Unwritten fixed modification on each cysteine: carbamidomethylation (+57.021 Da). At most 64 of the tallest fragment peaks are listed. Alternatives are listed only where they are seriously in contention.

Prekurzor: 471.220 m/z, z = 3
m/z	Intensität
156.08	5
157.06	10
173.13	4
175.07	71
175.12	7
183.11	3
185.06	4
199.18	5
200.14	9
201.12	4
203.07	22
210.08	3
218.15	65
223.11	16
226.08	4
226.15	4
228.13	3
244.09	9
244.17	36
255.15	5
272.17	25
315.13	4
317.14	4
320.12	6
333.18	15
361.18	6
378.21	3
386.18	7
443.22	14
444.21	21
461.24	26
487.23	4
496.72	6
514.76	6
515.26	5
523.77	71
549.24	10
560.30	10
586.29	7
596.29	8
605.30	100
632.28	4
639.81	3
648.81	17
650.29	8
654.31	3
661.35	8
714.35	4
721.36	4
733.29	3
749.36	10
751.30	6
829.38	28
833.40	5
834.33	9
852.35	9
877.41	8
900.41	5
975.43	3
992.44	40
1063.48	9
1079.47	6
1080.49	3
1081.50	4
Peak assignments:
218.15 y(2)
333.18 y(3)
461.24 y(4)
560.30 y(5)
661.35 y(6)
833.40 y(8)
523.77 y(10)^2
605.30 y(11)^2
648.81 y(12)^2
203.07 b(2)
751.30 b(7)
852.35 b(8)
1079.47 b(10)
200.14 y(2)-H2O
201.12 y(2)-NH3
443.22 y(4)-H2O
444.21 y(4)-NH3
514.76 y(10)-H2O^2
515.26 y(10)-NH3^2
596.29 y(11)-H2O^2
639.81 y(12)-H2O^2
185.06 b(2)-H2O
733.29 b(7)-H2O
834.33 b(8)-H2O
175.07 a(2)
228.13 int(VQ)
244.09 int(QD)
315.13 int(QDA)
386.18 int(GRGD)
Candidate: DSYGRGDTVQDAK, probability 99%
Modified residues: none
Monoisotopic mass: 1410.6375 Da
Backbone bonds with an ion: 9 of 12
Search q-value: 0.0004
Precursor neutral mass: 1410.638 Da
Stretches of unproven order: G4-R5, G6-D7, A12-K13

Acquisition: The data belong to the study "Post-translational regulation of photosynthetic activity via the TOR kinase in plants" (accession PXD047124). Sample organism: Nicotiana benthamiana. Agroinfiltrated leaves; biotin-labelled proteins enriched on streptavidin beads, or GFP-fusions immunoprecipitated with anti-GFP nanobody beads; on-bead or S-trap trypsin digestion; C18 nanoLC, Q Exactive Plus positive mode, top-10 DDA. Sample conditions: material: leaf; treatment: AZD-8055 (TOR inhibitor); dose: 10 µM. Cleavage enzyme: trypsin. Fragmentation was carried out by HCD.